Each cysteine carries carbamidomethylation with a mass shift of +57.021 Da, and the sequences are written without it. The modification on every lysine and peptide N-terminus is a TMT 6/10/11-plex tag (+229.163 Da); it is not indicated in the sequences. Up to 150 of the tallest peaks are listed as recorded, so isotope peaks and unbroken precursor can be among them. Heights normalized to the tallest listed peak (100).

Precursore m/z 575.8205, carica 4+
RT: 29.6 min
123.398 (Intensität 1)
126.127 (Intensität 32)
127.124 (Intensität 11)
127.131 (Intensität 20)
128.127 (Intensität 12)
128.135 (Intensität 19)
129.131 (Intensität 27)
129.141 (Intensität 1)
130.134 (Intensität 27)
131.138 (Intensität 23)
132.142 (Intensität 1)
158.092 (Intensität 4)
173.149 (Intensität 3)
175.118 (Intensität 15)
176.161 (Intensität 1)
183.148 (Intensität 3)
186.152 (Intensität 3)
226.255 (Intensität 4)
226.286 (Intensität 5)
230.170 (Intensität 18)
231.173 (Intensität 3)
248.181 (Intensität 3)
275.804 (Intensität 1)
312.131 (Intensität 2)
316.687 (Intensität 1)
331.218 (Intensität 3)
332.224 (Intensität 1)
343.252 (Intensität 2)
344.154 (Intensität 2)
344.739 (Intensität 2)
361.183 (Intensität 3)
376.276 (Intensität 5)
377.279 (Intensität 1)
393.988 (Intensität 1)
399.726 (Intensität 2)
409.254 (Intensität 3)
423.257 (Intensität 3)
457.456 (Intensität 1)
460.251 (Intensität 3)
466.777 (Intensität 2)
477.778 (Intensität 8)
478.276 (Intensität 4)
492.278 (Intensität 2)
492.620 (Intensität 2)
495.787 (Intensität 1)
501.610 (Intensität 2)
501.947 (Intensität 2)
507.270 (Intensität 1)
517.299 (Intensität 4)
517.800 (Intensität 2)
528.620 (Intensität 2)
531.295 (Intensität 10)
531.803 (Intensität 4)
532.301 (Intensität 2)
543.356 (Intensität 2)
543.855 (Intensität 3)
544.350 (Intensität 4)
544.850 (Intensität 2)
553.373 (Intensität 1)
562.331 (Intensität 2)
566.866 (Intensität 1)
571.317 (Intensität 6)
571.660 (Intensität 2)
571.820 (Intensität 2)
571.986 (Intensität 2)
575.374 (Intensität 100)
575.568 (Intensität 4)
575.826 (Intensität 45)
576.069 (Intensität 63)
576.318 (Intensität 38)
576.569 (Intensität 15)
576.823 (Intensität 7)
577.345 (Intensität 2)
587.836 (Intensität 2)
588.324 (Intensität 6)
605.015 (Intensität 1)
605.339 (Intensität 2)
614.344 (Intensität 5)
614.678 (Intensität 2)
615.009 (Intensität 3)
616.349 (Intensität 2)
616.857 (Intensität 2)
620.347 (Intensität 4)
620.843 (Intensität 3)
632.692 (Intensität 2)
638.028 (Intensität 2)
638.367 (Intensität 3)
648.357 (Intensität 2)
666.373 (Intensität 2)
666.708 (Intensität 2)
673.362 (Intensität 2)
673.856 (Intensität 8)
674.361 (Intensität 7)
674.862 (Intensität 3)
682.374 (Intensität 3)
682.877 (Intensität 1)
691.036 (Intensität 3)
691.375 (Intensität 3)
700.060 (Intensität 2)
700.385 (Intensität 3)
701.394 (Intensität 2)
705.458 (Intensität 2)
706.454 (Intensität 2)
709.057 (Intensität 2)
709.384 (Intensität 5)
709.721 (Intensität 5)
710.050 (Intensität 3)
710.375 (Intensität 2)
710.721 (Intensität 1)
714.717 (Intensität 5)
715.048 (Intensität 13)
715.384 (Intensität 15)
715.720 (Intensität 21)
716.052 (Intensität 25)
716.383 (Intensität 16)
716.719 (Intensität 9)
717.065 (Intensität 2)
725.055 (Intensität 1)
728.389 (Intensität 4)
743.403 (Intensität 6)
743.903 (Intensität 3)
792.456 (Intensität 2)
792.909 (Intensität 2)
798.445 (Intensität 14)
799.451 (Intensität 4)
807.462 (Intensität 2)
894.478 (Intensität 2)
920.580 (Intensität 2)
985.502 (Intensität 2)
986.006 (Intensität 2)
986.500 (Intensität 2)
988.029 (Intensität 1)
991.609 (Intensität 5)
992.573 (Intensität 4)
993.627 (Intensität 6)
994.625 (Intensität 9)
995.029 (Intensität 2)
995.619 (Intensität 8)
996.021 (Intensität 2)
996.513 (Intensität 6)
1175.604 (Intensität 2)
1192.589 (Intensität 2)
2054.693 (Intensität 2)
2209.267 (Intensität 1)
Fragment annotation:
- 126.127: reporter ion
- 127.124: reporter ion
- 127.131: reporter ion
- 128.127: reporter ion
- 128.135: reporter ion
- 129.131: reporter ion
- 129.141: reporter ion
- 130.134: reporter ion
- 131.138: reporter ion
- 132.142: reporter ion isotope
- 158.092: y1-NH3
- 175.118: y1
- 230.170: intact tag
- 231.173: intact tag isotope
- 331.218: a1
- 332.224: a1 isotope
- 344.154: y3-NH3
- 361.183: y3
- 399.726: y7 2+
- 423.257: b3 2+
- 460.251: y4
- 466.777: b4 2+
- 477.778: y8 2+
- 478.276: y8 2+ isotope
- 501.610: b9 3+
- 501.947: b9 3+ isotope
- 531.295: b5 2+
- 571.317: p-H2O 4+
- 571.660: b11 3+
- 587.836: b6 2+
- 614.344: b12 3+
- 614.678: b12 3+ isotope
- 615.009: b12 3+ 2nd isotope
- 616.349: b7 2+
- 620.347: y11 2+
- 620.843: y11 2+ isotope
- 666.373: b14 3+
- 666.708: b14 3+ isotope
- 673.856: b8 2+
- 674.361: b8 2+ isotope
- 674.862: b8 2+ 2nd isotope
- 709.384: b15 3+
- 709.721: b15 3+ isotope
- 710.050: b15 3+ 2nd isotope
- 728.389: y13 2+
- 743.403: b9-NH3 2+
- 743.903: b9-NH3 2+ isotope
- 792.909: y14 2+
- 798.445: y7
- 799.451: y7 isotope
Proposed peptides:
1. EKESELGDRPLQVGER [firm]
Chemical formula: C92[13C]8H168N26[15N]2O33 | Calculated mass: 2299.2538 Da | Mass error: -0.4 ppm | Share of listed intensity explained: 38% | Backbone bonds with an ion: 13 of 15 | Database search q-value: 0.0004 | From protein: Structural maintenance of chromosomes flexible hinge domain-containing protein 1 (SMCHD1, A6NHR9) | Location: 35-50 | Observed mass: 2299.253 Da

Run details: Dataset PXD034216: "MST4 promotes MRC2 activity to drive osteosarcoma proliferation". This one is from Homo sapiens. Conditions of this sample: strain: SaOS-2; material: osteosarcoma cells; tmt mix: MST4 overexpression and empty vector control, three replicates each. The digestion used trypsin. MS/MS on Orbitrap Fusion, fragmentation by HCD.